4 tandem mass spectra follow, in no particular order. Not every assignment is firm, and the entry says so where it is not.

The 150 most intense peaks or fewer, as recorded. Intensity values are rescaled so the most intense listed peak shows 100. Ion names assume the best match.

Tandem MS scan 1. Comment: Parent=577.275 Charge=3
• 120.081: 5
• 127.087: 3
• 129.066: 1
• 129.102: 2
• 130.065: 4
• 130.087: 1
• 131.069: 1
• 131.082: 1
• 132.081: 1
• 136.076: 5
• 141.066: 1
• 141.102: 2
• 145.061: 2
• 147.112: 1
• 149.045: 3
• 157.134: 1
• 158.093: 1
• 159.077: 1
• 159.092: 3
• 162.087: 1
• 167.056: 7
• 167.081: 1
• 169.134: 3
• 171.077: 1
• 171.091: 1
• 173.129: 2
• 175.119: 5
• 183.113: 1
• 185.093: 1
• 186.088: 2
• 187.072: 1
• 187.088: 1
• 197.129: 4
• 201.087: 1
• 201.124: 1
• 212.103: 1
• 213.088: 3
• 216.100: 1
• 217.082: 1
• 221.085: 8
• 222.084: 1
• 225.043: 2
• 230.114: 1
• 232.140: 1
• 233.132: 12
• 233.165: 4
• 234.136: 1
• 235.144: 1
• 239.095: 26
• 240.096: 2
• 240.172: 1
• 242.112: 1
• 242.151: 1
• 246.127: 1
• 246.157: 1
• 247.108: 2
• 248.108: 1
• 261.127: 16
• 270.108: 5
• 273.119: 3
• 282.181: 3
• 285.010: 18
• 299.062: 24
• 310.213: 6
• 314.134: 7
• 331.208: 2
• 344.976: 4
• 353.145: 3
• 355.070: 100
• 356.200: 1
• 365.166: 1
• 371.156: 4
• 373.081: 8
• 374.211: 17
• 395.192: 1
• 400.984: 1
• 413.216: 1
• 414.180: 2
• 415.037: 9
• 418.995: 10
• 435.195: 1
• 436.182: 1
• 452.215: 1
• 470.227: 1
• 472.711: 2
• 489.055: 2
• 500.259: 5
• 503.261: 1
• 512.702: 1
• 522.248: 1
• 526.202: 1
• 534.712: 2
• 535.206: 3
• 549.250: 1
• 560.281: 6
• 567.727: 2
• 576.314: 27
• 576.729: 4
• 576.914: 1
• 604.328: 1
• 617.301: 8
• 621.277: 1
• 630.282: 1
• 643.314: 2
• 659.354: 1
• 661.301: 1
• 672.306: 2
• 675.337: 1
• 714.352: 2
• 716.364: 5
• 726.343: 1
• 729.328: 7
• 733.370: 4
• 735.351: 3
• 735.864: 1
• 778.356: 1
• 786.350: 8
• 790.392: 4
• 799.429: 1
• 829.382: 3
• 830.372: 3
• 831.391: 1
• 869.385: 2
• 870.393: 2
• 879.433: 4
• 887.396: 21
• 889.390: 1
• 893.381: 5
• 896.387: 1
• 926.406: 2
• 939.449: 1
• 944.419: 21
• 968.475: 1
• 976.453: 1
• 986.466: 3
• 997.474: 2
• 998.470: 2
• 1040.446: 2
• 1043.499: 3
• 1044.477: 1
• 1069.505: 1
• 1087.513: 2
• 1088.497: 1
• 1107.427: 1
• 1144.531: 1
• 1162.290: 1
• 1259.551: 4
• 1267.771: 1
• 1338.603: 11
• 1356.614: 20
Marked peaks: 175.119 y1 +R | 500.259 y4 +SHT | 672.306 y5 +D[+57.0215] | 729.328 y6 +G | 365.166 y6++ | 786.350 y7 +G | 887.396 y8 +T | 944.419 y9 +G | 472.711 y9++ | 1043.499 y10 +V | 522.248 y10++ | 1144.531 y11 +T | 1259.551 y12 +D | 630.282 y12++ | 1356.614 y13 +P | 735.351 y14++ +L | 261.127 b2 +M[+15.9949]L | 374.211 b3 +L | 778.356 b15++ | 158.093 y1-NH3 | 869.385 y8-H2O | 435.195 y8-H2O++ | 926.406 y9-H2O | 621.277 y12-H2O++ | 1338.603 y13-H2O | 726.343 y14-H2O++ | 197.129 b2-CH4SO | 310.213 b3-CH4SO | 356.200 b3-H2O | 233.132 a2 | 216.100 int. GTG | 273.119 int. GTGG | 314.134 int. PDT | 470.227 int. PDTVG | 234.136 a2 isotope
Sequence: M[+15.9949]LLPDTVGTGGD[+57.0215]SHTR
Estimated confidence: 80%
Alternatives: M[+15.9949]LLPD[+57.0215]TVGTGGDSHTR - 5%
Neutral mass: 1728.803 Da

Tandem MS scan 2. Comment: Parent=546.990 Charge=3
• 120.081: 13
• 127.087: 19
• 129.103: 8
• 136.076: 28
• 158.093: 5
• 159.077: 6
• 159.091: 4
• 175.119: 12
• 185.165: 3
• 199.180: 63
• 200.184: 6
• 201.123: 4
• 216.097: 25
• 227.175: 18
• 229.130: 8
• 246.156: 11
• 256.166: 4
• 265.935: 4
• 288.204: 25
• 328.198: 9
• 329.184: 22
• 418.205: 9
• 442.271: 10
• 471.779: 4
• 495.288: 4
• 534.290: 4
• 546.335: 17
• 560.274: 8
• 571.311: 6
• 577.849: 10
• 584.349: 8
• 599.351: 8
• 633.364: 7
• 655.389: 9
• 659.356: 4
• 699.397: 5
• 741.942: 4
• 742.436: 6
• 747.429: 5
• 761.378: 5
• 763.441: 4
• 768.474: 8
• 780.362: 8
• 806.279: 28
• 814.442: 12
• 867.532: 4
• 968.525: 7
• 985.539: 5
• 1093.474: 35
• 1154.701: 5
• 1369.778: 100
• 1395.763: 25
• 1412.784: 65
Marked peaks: no assignments
Sequence: no confident match
Neutral mass: 1637.948 Da

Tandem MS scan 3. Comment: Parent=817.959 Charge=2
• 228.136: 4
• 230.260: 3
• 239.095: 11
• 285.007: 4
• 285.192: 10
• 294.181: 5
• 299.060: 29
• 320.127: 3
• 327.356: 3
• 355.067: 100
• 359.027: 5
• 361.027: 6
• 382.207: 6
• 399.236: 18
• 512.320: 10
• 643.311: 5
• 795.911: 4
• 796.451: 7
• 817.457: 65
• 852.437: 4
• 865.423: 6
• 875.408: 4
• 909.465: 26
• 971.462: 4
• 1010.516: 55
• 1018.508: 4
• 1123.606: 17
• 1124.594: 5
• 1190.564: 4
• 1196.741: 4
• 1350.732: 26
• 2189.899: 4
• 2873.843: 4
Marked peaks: 294.181 y2 +FK | 852.437 y8 | 909.465 y9 +G | 1010.516 y10 +T | 1123.606 y11 +L | 1350.732 y13 +NL | 285.192 b2 +LK[+43.0058] | 399.236 b3 +N | 512.320 b4 +L | 382.207 b3-NH3 | 1124.594 b11-NH3 | 228.136 int. NL
Sequence: LK[+43.0058]NLLTGAGTETVFK
Estimated confidence: 80%
Alternatives: [+43.0058]-LKNLLTGAGTETVFK - 10%
Neutral mass: 1633.903 Da

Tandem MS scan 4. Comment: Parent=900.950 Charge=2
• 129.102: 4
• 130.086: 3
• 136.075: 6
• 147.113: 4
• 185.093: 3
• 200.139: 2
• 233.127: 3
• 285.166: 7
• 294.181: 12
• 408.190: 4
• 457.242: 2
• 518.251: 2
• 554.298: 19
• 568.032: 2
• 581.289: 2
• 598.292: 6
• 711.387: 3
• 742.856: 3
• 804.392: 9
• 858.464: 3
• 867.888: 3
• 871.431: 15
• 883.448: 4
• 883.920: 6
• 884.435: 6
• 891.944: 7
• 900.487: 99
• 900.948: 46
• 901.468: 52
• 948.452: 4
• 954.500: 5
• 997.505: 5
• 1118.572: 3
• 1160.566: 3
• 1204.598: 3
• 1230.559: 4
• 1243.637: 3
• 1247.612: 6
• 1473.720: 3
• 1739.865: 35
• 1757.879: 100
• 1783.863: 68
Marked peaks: 147.113 y1 +K | 294.181 y2 +F | 457.242 y3 +Y | 554.298 y4 +P | 804.392 y6 +YS | 285.166 b2 +QR | 598.292 b5 +PSE | 711.387 b6 +I | 997.505 b8 +K[+43.0058]D | 1160.566 b9 +Y | 1247.612 b10 +S | 129.102 y1-H2O | 130.086 y1-NH3 | 1230.559 b10-NH3 | 891.944 parent-H2O++ | 900.948 parent++ | 408.190 int. PYF | 136.075 Y immonium
Sequence: QRPSEIK[+43.0058]DYSPYFK
Estimated confidence: 90%
Neutral mass: 1799.885 Da

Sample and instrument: The sample was taken from Pseudomonas aeruginosa BWHPSA046. Protease used: trypsin. Measured on Q Exactive Plus. Charge deconvolution was applied to those fragments whose charge was readable.